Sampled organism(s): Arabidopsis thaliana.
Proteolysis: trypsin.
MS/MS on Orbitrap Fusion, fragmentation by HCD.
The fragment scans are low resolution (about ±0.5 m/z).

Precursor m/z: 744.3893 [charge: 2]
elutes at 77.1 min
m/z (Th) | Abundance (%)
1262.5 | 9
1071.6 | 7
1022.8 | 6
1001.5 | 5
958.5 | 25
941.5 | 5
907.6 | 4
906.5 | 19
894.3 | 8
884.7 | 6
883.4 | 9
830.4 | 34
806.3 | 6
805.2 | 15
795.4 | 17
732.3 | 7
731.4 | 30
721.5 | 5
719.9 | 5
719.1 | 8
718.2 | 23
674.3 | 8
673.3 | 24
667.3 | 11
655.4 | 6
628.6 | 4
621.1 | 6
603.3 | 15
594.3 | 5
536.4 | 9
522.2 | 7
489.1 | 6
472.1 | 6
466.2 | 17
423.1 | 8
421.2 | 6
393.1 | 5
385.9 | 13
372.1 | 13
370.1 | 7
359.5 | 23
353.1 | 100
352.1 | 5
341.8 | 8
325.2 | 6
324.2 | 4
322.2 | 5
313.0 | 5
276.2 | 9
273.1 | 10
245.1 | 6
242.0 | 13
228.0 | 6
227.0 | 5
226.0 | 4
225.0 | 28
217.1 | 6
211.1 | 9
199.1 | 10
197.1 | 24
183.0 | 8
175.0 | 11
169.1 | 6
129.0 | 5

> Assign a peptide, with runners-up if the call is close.
(pyro)-QLQLQVQMLTM(ox)R
Certainty: 99%

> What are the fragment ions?
y1 +R = 175.0, y2 +M(ox) = 322.2, y3 +T = 423.1, y4 +L = 536.4, y5 +M = 667.3, y6 +Q = 795.4, y7 +V = 894.3, b2 +(pyro)-QL = 225.0, b3 +Q = 353.1, b4 +L = 466.2, b5 +Q = 594.3, a2 = 197.1, a3 = 325.2

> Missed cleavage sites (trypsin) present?
Zero.

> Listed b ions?
b2, b3, b4 and b5.

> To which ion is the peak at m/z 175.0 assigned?
Peak m/z 175.0 -> y1: the last residue (R), charge 1+.

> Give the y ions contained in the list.
y1, y2, y3, y4, y5, y6 and y7.